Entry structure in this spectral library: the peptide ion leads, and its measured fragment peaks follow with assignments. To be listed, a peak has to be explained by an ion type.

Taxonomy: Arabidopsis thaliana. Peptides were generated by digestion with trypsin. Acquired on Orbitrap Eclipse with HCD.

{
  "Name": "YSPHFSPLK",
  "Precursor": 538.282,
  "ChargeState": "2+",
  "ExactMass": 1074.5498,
  "mz": [84.081, 86.097, 129.103, 130.088, 136.077, 147.115, 223.111, 235.122, 251.105, 357.251, 364.713, 413.241, 444.290, 456.755, 469.224, 591.360, 679.361, 728.419, 825.473],
  "intensity": [24.6, 16.4, 29.0, 47.1, 54.5, 65.2, 47.1, 44.2, 17.7, 24.9, 54.1, 100.0, 15.6, 16.4, 12.9, 49.4, 14.6, 32.4, 49.7],
  "ann": ["Imm-K-NH3", "Imm-L/I", "y1-H2O+", "y1-NH3+", "Imm-Y", "y1+", "a2+", "PH internal", "b2+", "y3+", "y6++", "y7++", "y4+", "y8++", "SPHF internal", "y5+", "PHFSPL internal", "y6+", "y7+"]
}
Probability correct: 99%

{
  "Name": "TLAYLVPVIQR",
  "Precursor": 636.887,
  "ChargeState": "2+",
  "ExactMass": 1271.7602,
  "mz": [175.118, 187.144, 215.138, 235.108, 277.153, 286.176, 348.191, 431.229, 449.238, 612.382, 711.452, 824.534, 987.594, 1058.635],
  "intensity": [25.2, 66.5, 48.7, 11.2, 8.7, 37.0, 16.4, 10.7, 9.7, 100.0, 42.3, 41.5, 29.0, 53.1],
  "ann": ["y1+", "a2+", "b2+", "AY internal", "YL internal", "b3+", "LAY internal", "b4-H2O+", "b4+", "y5+", "y6+", "y7+", "y8+", "y9+"]
}
Probability correct: 99%

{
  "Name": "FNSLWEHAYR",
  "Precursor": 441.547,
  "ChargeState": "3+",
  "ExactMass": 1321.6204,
  "mz": [110.071, 120.081, 159.092, 175.119, 245.092, 262.119, 273.643, 338.182, 409.219, 422.690, 431.203, 546.278, 579.769, 675.320, 861.397],
  "intensity": [39.7, 100.0, 25.5, 17.9, 6.6, 6.4, 10.2, 18.8, 13.9, 12.0, 12.9, 32.8, 8.4, 27.2, 32.5],
  "ann": ["Imm-H", "Imm-F", "Imm-W", "y1+", "b2-NH3+", "b2+", "y4++", "y2+", "y3+", "y6-NH3++", "y6++", "y4+", "y9-NH3++", "y5+", "y6+"]
}
Probability correct: 99%

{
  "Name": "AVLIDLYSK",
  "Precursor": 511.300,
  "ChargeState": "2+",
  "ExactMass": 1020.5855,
  "mz": [86.096, 136.075, 143.117, 147.112, 171.112, 199.180, 227.176, 229.118, 234.145, 284.197, 342.202, 392.180, 397.209, 505.264, 625.319, 738.401, 851.487],
  "intensity": [41.4, 6.6, 100.0, 4.6, 51.6, 22.3, 7.4, 3.5, 20.9, 12.4, 21.4, 7.3, 19.7, 4.5, 44.3, 35.4, 57.2],
  "ann": ["Imm-L/I", "Imm-Y", "a2+", "y1+", "b2+", "LI-CO internal", "LI internal", "ID internal", "y2+", "b3+", "LID internal", "DLY internal", "y3+", "IDLY internal", "y5+", "y6+", "y7+"]
}
Probability correct: 99%